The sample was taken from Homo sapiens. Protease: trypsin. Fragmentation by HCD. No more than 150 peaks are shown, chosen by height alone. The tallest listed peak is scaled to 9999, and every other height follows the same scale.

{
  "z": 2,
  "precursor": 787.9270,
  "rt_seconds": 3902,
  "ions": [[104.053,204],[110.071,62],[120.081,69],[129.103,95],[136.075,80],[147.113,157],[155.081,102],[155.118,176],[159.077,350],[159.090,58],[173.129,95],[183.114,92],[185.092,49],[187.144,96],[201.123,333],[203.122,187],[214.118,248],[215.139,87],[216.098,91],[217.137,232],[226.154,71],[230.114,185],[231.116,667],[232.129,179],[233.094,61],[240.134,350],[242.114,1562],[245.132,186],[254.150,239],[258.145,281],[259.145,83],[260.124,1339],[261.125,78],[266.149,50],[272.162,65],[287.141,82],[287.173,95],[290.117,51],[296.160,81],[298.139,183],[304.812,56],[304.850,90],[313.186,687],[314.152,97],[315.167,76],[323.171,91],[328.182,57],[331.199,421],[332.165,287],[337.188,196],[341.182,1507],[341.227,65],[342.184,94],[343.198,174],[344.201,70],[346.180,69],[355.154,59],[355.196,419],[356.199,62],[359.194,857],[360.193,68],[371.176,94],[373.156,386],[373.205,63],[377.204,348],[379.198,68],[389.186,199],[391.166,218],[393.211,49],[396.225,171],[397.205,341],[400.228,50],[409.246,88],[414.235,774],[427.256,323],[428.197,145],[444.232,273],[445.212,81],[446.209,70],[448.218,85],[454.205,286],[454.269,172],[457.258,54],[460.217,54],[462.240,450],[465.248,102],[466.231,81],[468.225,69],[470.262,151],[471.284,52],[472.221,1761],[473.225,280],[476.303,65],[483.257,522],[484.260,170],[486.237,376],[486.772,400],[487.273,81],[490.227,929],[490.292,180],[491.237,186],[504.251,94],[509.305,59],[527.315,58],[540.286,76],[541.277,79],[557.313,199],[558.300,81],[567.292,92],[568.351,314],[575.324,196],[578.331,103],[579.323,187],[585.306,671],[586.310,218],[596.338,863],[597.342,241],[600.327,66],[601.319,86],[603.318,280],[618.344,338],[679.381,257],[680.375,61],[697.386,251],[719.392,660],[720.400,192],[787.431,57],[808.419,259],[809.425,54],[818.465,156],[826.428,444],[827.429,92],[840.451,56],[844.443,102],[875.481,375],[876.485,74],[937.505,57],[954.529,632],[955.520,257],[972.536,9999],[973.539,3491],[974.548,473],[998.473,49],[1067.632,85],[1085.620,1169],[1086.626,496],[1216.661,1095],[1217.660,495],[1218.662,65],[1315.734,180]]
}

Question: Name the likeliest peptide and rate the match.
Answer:
1. TGTVMIPGVTQLTEK: confident

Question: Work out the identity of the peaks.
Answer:
104.053 → imm(M)
129.103 → y1-H2O
147.113 → y1
155.081 → int(PG)
159.077 → b2
173.129 → int(TV-CO)
183.114 → int(TV-H2O)
187.144 → int(LT-CO)
201.123 → int(TV)
203.122 → int(VM-CO)
215.139 → int(LT)
217.137 → int(MI-CO)
230.114 → int(TQ)
231.116 → int(VM)
232.129 → a3
242.114 → b3-H2O
245.132 → int(MI)
254.150 → int(PGV)
258.145 → y2-H2O
260.124 → b3
261.125 → b3 iso1
314.152 → int(TVM-H2O)
331.199 → a4
332.165 → int(TVM)
341.182 → b4-H2O
342.184 → int(MIP)
343.198 → int(TQL)
344.201 → int(VMI)
355.196 → int(PGVT)
356.199 → int(PGVT) iso1
359.194 → b4
360.193 → b4 iso1
377.204 → y3
389.186 → int(GTVM)
462.240 → a5
472.221 → b5-H2O
473.225 → b5-H2O iso1
483.257 → int(PGVTQ)
484.260 → int(PGVTQ) iso1
486.772 → y9++
487.273 → y9++ iso1
490.227 → b5
490.292 → y4
575.324 → a6
585.306 → b6-H2O
586.310 → b6-H2O iso1
596.338 → int(PGVTQL)
597.342 → int(PGVTQL) iso1
600.327 → y5-H2O
601.319 → y5-NH3
603.318 → b6
618.344 → y5
719.392 → y6
720.400 → y6 iso1
818.465 → y7
875.481 → y8
876.485 → y8 iso1
954.529 → y9-H2O
955.520 → y9-NH3
972.536 → y9
973.539 → y9 iso1
974.548 → y9 iso2
1085.620 → y10
1086.626 → y10 iso1
1216.661 → y11
1217.660 → y11 iso1
1218.662 → y11 iso2
1315.734 → y12

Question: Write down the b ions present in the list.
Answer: b2, b3, b4, b5 and b6.